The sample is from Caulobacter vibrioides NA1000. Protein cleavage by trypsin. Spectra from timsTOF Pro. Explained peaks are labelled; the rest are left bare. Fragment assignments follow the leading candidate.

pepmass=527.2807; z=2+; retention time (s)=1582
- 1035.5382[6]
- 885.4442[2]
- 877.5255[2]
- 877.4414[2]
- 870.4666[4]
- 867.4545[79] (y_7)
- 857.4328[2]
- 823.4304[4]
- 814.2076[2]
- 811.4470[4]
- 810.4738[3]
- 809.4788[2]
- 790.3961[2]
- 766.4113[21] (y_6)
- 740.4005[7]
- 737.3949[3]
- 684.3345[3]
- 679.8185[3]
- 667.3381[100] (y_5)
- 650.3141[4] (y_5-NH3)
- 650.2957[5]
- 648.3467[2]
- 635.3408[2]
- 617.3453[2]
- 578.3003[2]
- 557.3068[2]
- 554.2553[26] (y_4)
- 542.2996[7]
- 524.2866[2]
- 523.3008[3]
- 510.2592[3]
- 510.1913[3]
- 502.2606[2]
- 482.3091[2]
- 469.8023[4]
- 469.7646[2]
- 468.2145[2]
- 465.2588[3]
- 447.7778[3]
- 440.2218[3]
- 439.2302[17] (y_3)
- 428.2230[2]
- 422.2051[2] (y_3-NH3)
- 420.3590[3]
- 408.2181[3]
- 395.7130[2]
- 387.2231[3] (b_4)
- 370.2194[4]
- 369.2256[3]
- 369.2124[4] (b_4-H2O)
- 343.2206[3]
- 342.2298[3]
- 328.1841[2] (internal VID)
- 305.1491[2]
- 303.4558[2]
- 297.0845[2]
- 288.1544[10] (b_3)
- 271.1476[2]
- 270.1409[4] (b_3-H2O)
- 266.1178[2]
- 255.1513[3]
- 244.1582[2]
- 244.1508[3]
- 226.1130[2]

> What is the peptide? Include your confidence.
SVTVIDYTR
Confidence: 99%
Runners-up: none in contention

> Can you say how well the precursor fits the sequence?
Error -3.2 ppm vs. calculated m/z 527.2824.

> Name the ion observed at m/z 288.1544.
m/z 288.1544 = b_3; the first 3 residues (SVT), charge 1+.

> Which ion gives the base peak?
m/z 667.3381 is labelled y_5, which refers to the last 5 residues (IDYTR), charge 1+.